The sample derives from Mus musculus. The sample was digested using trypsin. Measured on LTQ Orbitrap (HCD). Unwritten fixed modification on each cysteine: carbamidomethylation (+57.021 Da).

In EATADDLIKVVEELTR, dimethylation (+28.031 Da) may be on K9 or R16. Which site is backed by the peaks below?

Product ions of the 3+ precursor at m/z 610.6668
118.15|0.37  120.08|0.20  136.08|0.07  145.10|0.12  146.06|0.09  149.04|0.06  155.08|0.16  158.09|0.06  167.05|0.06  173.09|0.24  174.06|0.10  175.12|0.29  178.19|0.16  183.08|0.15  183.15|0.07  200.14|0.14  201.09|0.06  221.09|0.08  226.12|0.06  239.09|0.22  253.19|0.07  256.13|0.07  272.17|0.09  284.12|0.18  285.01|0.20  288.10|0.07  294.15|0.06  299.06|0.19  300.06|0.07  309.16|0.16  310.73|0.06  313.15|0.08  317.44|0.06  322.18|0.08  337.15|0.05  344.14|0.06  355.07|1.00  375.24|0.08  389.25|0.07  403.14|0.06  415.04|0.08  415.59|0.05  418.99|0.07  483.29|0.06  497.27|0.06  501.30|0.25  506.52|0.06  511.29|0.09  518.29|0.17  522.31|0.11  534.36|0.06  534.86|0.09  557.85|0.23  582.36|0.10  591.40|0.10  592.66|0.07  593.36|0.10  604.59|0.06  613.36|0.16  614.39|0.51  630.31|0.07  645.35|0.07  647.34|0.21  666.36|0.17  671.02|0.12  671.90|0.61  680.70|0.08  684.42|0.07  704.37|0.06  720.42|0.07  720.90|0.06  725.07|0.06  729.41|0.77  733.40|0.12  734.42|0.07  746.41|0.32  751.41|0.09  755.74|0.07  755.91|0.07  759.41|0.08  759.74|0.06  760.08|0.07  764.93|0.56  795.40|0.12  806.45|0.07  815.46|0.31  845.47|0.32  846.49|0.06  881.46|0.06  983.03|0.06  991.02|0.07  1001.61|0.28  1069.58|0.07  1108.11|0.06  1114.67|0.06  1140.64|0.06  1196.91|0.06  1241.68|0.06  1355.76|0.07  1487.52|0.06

Site assignment: K9 (EATADDLIK(+28.03)VVEELTR). The evidence from y1 at 175.12, y6 at 746.41 and y7 at 845.47 fits K9 and not R16.

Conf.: very likely, 90%
Ion assignments: y1 (175.12); y3 (389.25); y4 (518.29); y5 (647.34); y6 (746.41); y7 (845.47); y8 (1001.61); y8++ (501.30); y9 (1114.67); y9++ (557.85); y10++ (614.39); y11++ (671.90); y12++ (729.41); y13++ (764.93); y14++ (815.46); b2 (201.09); y1-NH3 (158.09); y5-NH3 (630.31); y12-H2O++ (720.42); y12-NH3++ (720.90); y14-H2O++ (806.45); b2-H2O (183.08); b3-H2O (284.12); a2 (173.09); int DDL (344.14)